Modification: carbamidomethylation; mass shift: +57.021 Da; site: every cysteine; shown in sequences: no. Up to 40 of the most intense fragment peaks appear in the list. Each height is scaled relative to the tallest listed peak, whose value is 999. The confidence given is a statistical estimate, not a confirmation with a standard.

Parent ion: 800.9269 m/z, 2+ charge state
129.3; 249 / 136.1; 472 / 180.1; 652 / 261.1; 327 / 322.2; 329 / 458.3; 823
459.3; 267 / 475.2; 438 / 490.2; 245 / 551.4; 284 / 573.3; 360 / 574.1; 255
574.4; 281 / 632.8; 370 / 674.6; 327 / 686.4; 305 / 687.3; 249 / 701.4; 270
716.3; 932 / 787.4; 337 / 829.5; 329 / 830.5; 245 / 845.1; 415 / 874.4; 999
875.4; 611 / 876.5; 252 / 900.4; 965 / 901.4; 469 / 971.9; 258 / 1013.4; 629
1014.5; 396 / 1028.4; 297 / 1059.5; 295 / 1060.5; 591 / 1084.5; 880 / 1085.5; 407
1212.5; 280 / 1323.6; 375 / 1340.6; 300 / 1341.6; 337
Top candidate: LM[+15.9949]QQAIAILQGNER
Conf.: 0.99
Lower-ranked matches: none in contention
PTMs: oxidation on M2; Monoisotopic mass: 1599.8403 Da; Mass error: -0.6 ppm; Explained intensity: 39%; Bond coverage: 8 of 13; Order taken from the database: L1-M2, L9-Q10, G11-R14
Peak annotations:
ion	m/z
y4	475.2
y6	716.3
y7	829.5
y8	900.4
y9	1013.4
y10	1084.5
y11	1212.5
y12	1340.6
b2	261.1
b6	701.4
y8 13C	901.4
y9 13C	1014.5
y10 13C	1085.5

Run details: The sample was taken from Trichodesmium erythraeum IMS101. Experimental condition: strain: IMS101. The digest was prepared with trypsin. What were the spectra measured on? Orbitrap Fusion. Fragment masses are of low resolution, good to about 0.5 m/z.